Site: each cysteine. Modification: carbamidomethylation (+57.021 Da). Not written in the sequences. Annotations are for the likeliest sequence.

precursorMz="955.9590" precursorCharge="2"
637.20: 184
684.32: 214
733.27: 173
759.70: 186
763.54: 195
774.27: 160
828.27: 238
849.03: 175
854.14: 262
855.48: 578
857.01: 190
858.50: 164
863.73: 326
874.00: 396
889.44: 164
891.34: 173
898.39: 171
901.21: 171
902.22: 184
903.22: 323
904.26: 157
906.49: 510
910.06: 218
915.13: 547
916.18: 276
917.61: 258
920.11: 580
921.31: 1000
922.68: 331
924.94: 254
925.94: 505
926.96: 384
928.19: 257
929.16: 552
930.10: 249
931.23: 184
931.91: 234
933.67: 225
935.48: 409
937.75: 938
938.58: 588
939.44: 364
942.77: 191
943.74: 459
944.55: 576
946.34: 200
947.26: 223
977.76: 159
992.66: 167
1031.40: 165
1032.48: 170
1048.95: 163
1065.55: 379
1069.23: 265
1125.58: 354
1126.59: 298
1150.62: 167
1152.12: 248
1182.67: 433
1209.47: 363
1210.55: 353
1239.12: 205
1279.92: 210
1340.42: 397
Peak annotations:
- y13, 1340.42
- y10, 1065.55
- y12, 1209.47
- b8-H2O, 828.27
- precursor-H2O++, 947.26
- b6-H2O, 684.32
Possible sequences:
1. LGWTIMGSPDYGAWAASK	highly likely
Modified residues: none
Molecular formula: C88H127N21O25S
Calculated mass: 1909.9033 Da
Precursor mass error: +0.1 ppm
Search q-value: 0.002
Precursor neutral mass: 1909.903 Da
Order not fixed by the main ion series: L1-I5, G7-S8, P9-K18

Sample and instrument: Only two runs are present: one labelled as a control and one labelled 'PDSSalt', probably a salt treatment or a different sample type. Proteins were subjected to digestion with trypsin. The data were collected using CID fragmentation. Fragment tolerance: 0.5 m/z.